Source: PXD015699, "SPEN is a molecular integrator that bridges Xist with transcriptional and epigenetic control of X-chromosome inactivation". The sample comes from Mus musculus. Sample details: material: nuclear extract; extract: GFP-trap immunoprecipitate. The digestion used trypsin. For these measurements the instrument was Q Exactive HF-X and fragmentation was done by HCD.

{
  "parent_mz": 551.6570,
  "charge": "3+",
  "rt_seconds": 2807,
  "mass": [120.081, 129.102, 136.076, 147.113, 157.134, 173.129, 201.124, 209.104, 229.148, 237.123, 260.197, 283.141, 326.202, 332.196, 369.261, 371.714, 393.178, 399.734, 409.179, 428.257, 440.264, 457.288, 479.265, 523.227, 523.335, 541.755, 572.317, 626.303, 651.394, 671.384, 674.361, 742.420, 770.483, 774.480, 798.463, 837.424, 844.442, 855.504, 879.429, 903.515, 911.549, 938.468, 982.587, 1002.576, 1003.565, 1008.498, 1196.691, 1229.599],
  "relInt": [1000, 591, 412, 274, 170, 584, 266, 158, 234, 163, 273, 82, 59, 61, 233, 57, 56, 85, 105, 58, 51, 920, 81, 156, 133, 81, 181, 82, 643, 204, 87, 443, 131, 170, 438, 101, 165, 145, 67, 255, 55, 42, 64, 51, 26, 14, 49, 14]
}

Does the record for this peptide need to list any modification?
None to report.

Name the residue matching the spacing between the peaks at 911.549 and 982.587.
A residue mass of 71.037, that of alanine (A), matches the observed gap of 71.038.

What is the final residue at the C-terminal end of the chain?
R (arginine).

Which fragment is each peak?
mz,ion
457.288,y4
229.148,y4^2+
572.317,y5 +D
671.384,y6 +V
742.420,y7 +A
371.714,y7^2+
855.504,y8 +L
428.257,y8^2+
1002.576,y9 +F
369.261,b3 +RIV
523.335,b5 +PG
651.394,b6 +Q
326.202,b6^2+
798.463,b7 +F
399.734,b7^2+
911.549,b8 +L
982.587,b9 +A
1196.691,b11 +VD
440.264,y4-NH3
283.141,internal PGQ
332.196,internal FLA
120.081,immonium F

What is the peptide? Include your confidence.
#1 RIVPGQFLAVDPKGR | high, 99%